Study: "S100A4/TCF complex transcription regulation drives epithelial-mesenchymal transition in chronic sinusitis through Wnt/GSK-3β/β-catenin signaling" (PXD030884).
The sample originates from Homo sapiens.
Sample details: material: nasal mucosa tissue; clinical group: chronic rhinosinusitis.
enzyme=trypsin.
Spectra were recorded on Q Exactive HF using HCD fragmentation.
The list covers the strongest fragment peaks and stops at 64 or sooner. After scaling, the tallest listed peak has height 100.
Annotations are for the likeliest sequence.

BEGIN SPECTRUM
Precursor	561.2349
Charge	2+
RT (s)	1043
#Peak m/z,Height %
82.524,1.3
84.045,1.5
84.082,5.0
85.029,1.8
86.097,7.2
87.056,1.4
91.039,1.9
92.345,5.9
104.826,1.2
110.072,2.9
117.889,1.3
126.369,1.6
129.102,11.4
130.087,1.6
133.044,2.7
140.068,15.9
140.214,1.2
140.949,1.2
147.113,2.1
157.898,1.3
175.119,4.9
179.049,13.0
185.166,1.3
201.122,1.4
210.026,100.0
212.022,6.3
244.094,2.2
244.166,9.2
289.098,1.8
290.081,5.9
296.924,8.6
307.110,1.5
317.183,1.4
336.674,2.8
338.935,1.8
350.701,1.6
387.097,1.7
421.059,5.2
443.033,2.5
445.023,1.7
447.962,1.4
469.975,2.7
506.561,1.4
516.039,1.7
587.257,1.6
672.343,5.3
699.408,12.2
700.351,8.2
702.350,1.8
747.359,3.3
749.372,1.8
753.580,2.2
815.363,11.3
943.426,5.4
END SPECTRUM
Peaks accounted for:
179.05: y1+
307.11: y2+
587.26: b6+
700.35: b7+
815.36: b8+
943.43: b9+
289.10: y2-H2O+
290.08: y2-NH3+
672.34: a7+
84.05: Imm-Q-NH3
86.10: Imm-L/I
87.06: Imm-N
133.04: Imm-C(cam)
Putative IDs: {"GNRGDSIDQC(+57.02)": 0.70, "something else": 0.30}
Neutral mass: 1120.455 Da